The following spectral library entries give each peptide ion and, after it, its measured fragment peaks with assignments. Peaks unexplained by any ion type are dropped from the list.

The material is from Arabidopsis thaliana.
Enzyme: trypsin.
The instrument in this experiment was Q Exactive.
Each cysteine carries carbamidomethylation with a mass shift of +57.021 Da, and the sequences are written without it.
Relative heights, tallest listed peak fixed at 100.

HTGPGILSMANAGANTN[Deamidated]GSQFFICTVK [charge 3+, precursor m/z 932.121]
120.08 (36) "imm. F" / 129.10 (10) "y1-H2O+" / 130.09 (8) "y1-NH3+" / 147.11 (33) "y1+" / 212.10 (10) "internal GPG" /
239.12 (41) "b2+" / 243.11 (9) "internal NAG" / 347.23 (13) "y3+" / 447.73 (8) "b9++" / 507.26 (100) "y4+" /
535.30 (9) "a6+" / 545.28 (12) "b6-H2O+" / 563.30 (46) "b6+" / 566.78 (7) "b12-H2O++" / 575.79 (27) "b12++" /
576.29 (27) "b12++ isotope" / 620.35 (53) "y5+" / 648.39 (8) "a7+" / 676.38 (51) "b7+" / 745.40 (32) "b8-H2O+" /
763.42 (23) "b8+" / 767.41 (77) "y6+" / 876.43 (9) "b9-H2O+" / 894.45 (33) "b9+" / 914.48 (63) "y7+" /
965.49 (40) "b10+" / 1025.52 (10) "y8-NH3+" / 1042.54 (25) "y8+" / 1079.53 (41) "b11+" / 1132.57 (11) "b12-H2O+" /
1150.56 (32) "b12+" / 1186.60 (58) "y10+" / 1189.56 (11) "b13-H2O+" / 1207.58 (13) "b13+" / 1278.63 (15) "b14+" /
1301.63 (43) "y11+" / 1402.68 (33) "y12+" / 1499.71 (10) "y13-NH3+" / 1516.71 (26) "y13+" / 1644.79 (10) "y15+"
Conf.: high, 99%